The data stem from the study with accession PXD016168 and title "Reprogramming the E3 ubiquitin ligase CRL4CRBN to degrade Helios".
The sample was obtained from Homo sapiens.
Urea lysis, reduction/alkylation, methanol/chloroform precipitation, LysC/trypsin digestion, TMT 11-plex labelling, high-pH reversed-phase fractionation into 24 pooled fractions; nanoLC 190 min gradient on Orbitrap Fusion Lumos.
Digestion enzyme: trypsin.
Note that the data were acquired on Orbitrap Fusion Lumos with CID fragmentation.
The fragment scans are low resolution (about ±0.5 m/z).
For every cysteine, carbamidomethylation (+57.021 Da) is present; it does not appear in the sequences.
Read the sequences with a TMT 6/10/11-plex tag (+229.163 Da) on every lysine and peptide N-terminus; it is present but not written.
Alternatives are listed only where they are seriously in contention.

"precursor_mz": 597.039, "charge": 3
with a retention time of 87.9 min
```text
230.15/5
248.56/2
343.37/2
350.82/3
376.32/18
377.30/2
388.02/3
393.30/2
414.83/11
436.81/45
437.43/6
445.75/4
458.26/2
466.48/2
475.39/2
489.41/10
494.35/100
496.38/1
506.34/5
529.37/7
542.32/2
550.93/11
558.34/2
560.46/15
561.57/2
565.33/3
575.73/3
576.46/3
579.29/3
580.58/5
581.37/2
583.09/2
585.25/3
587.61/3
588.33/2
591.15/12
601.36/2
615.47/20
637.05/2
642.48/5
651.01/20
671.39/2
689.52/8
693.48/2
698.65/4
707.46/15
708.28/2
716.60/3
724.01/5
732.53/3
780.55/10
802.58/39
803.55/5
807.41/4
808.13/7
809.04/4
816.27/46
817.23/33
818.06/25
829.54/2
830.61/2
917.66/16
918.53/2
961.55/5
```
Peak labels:
376.32,y1+
489.41,y2+
560.46,y3+
689.52,y4+
802.58,y5+
917.66,y6+
724.01,y9++
350.82,b2++
436.81,b4++
494.35,b5++
550.93,b6++
615.47,b7++
651.01,b8++
707.46,b9++
591.15,precursor-H2O+++
377.30,y1+ 13C
561.57,y3+ 13C
803.55,y5+ 13C
918.53,y6+ 13C
Leading candidate: LKGDDLQ(deam)AIK
Certainty: firm
Elemental formula: C72[13C]12H144N15[15N]3O23; Theoretical neutral mass: 1788.0965 Da; Bond coverage: 8 of 9; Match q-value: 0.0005